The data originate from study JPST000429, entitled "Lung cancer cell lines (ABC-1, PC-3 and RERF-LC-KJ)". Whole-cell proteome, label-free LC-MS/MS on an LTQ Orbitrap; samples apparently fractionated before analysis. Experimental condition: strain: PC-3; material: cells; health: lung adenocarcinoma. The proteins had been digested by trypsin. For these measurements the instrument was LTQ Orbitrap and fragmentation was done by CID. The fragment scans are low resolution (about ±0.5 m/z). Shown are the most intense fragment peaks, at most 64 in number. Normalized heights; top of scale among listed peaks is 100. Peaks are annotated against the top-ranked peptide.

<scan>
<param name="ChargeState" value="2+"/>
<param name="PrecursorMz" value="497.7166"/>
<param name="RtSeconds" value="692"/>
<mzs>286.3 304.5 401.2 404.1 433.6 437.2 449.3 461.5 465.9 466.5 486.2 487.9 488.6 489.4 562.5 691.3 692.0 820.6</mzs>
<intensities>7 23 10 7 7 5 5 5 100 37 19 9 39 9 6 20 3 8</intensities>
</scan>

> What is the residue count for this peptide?
Length: 7 residues.

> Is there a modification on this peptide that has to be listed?
Yes, the peptide carries oxidation on M2.

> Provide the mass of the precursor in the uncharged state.
993.419 Da = 2 × (m/z − 1.00728).

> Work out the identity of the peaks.
304.5 y2 or b2
488.6 precursor-18^2
691.3 y5 or b5
820.6 b6

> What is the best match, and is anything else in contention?
1) RM(+15.99)EEEER: 99%